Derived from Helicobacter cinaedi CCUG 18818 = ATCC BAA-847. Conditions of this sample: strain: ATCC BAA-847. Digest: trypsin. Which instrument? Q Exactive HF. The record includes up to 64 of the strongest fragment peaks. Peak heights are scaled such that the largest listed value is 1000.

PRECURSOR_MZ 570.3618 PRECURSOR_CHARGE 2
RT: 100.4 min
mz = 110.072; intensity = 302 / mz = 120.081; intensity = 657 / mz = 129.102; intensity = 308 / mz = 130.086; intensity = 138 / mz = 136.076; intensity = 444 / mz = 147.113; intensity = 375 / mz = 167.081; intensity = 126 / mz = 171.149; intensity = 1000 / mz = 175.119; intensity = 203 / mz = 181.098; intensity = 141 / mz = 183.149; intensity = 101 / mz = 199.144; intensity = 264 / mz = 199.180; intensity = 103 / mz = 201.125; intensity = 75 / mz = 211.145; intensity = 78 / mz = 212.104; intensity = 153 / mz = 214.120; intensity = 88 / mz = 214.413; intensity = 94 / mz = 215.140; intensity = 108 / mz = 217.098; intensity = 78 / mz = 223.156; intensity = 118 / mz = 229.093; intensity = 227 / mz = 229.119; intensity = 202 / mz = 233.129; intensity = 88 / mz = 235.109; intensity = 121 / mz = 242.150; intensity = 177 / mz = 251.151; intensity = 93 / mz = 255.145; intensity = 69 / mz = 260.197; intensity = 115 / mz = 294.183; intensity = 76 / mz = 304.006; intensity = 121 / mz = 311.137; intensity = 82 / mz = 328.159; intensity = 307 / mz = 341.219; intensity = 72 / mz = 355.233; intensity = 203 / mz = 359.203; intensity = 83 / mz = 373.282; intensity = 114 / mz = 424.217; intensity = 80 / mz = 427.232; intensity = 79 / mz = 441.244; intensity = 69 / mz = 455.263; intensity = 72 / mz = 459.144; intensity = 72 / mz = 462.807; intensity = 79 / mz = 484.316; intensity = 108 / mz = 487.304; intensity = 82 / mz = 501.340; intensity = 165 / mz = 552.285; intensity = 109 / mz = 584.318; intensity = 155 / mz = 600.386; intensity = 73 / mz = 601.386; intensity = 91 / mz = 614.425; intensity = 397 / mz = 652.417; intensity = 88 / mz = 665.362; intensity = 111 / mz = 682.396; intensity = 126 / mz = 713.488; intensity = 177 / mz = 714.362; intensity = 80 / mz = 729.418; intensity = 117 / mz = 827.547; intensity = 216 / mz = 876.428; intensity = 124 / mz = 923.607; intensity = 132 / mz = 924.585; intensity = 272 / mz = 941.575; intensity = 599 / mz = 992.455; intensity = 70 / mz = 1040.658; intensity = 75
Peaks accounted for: 129.102 -> y1-H2O | 130.086 -> y1-NH3 | 147.113 -> y1 | 171.149 -> a2 | 199.144 -> b2 | 260.197 -> y2 | 328.159 -> internal VNN | 341.219 -> internal VLQ | 355.233 -> internal LQL | 373.282 -> y3 | 427.232 -> b4 | 441.244 -> internal NNVL | 455.263 -> internal NVLQ | 484.316 -> y4-NH3 | 501.340 -> y4 | 614.425 -> y5 | 713.488 -> y6 | 827.547 -> y7 | 941.575 -> y8 | 1040.658 -> y9
Assignment: VVNNVLQLIK 99%
Mass error: +1.4 ppm
Intensity explained: 44%
Bonds covered: 9 of 9
Neutral mass: 1138.709 Da